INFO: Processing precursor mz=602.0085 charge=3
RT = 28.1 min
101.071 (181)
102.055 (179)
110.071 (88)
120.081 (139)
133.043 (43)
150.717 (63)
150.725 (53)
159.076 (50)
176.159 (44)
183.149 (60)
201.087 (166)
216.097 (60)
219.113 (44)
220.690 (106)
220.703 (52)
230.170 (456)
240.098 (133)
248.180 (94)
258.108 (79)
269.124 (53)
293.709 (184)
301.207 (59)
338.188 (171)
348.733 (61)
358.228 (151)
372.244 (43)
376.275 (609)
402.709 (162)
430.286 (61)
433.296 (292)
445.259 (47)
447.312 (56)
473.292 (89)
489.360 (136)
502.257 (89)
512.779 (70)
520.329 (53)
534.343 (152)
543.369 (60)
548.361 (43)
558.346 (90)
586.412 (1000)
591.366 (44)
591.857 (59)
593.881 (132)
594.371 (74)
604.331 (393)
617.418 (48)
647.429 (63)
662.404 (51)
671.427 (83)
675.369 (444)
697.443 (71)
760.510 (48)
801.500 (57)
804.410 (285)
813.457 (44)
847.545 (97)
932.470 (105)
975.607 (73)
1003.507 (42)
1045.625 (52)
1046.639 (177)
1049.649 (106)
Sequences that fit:
1. (+229.16)-AATMAEQASQPLK(+229.16): almost certain, 99%
Mods: a TMT 6/10/11-plex tag on the N-terminus and a TMT 6/10/11-plex tag on K13
Chemical formula: C72[13C]8H136N18[15N]2O24S
Monoisotopic mass: 1802.9966 Da
Intensity explained: 58%
Bond coverage: 11 of 12
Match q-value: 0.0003
From protein: Translation initiation factor IF-2 (infB, A0A6P1ZGM7)
Protein positions: 378-390
Observed mass: 1803.004 Da
Specificity: one end was not made by the enzyme
Annotation:
y1: 376.275
y2: 489.360
y3: 586.412
y3^2: 293.709
y5: 801.500
b1: 301.207
b2: 372.244
b3: 473.292
b4: 604.331
b5: 675.369
b6: 804.410
b7: 932.470
b8: 1003.507
y4-NH3: 697.443
internal AS: 159.076
internal AE: 201.087
internal SQ: 216.097
internal EQ-H2O: 240.098
internal EQ: 258.108
imm. Q: 101.071
imm. E: 102.055
whole tag: 230.170

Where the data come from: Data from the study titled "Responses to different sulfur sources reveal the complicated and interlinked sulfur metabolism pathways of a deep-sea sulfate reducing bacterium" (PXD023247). The sample was obtained from Oceanidesulfovibrio marinus. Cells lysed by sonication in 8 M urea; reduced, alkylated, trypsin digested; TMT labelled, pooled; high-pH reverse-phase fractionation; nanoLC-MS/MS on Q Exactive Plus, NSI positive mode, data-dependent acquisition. Experimental condition: run type: fraction series; strain: CS1; material: cells. The peptides come from proteins digested with trypsin. Which instrument and fragmentation? Q Exactive Plus and HCD.